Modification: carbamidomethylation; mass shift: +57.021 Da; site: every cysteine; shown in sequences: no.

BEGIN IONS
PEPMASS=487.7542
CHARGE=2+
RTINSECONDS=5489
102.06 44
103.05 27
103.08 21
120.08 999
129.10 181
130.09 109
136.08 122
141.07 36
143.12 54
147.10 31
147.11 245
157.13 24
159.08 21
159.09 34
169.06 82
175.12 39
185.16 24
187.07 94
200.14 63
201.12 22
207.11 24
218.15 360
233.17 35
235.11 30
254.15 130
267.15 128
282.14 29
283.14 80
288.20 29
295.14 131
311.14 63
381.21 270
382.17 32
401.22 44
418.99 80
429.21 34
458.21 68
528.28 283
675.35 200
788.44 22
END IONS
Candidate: EGIFFYAK
Reliability: very high, 99%
Formula: C49H67N9O12
Calculated mass: 973.4909 Da
Bonds covered: 6 of 7
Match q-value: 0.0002
Precursor neutral mass: 973.494 Da
Fragment annotation: {"147.11": "y1", "218.15": "y2", "381.21": "y3", "528.28": "y4", "675.35": "y5", "788.44": "y6", "187.07": "b2", "129.10": "y1-H2O", "130.09": "y1-NH3", "200.14": "y2-H2O", "201.12": "y2-NH3", "169.06": "b2-H2O", "282.14": "b3-H2O", "429.21": "b4-H2O", "102.06": "a1", "159.08": "a2", "207.11": "int YA-CO", "235.11": "int YA", "267.15": "int FF-CO", "283.14": "int FY-CO", "295.14": "int FF", "311.14": "int FY", "382.17": "int FYA", "458.21": "int FFY", "120.08": "Imm-F", "136.08": "Imm-Y"}

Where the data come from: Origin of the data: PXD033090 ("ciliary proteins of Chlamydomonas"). The sample under study is from Chlamydomonas reinhardtii. Sample conditions: strain: 21gr (CC-1690, mt+); genotype: wild type; material: cilia. Digestion enzyme: trypsin. Run on Q Exactive HF, fragmented with HCD.